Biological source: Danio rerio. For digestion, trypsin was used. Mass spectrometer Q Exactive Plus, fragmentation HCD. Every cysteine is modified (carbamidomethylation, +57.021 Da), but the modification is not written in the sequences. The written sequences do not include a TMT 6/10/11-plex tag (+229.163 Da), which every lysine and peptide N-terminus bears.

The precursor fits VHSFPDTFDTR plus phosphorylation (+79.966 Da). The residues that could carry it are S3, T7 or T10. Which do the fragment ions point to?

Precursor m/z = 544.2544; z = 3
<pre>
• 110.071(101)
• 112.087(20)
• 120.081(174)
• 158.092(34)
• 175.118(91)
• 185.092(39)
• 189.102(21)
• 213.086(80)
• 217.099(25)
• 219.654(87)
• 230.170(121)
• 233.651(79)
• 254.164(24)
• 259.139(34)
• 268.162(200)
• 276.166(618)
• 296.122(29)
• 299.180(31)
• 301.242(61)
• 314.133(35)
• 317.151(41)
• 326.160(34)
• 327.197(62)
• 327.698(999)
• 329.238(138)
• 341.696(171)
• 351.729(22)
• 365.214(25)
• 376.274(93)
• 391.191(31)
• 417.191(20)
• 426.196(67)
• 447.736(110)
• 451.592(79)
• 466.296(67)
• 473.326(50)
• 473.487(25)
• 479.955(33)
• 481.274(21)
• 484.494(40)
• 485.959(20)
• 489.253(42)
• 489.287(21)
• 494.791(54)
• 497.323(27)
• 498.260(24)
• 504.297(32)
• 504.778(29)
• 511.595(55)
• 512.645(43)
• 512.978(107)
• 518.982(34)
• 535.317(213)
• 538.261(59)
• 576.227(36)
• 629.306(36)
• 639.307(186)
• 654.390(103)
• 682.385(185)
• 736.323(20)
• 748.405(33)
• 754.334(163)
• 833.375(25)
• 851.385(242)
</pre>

The site of modification is S3; the peptide is VHS[Phospho]FPDTFDTR. y5 at 639.307, y6 at 754.334 and y7 at 851.385 will fit S3 but will not fit T7. The ions y2 at 276.166, y5 at 639.307 and y7 at 851.385 fit S3 and not T10.

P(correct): 0.99
Ions assigned:
  175.118 y1 +R
  276.166 y2 +T
  391.191 y3 +D
  538.261 y4 +F
  639.307 y5 +T
  754.334 y6 +D
  851.385 y7 +P
  426.196 y7 2+
  329.238 b1 +V
  466.296 b2 +H
  233.651 b2 2+
  317.151 b3 2+ +S[Phospho]
  158.092 y1-NH3
  259.139 y2-NH3
  736.323 y6-H2O
  833.375 y7-H2O
  417.191 y7-H2O 2+
  535.317 b3-H3PO4
  268.162 b3-H3PO4 2+
  682.385 b4-H3PO4
  341.696 b4-H3PO4 2+
  447.736 b6-H3PO4 2+
  498.260 b7-H3PO4 2+
  629.306 b9-H3PO4 2+
  301.242 a1
  511.595 precursor-H3PO4 3+
  185.092 PD-CO internal
  213.086 PD internal
  296.122 PDT-H2O internal
  314.133 PDT internal
  576.227 PDTFD internal
  110.071 immonium H
  112.087 immonium R-NH3
  120.081 immonium F
  230.170 intact tag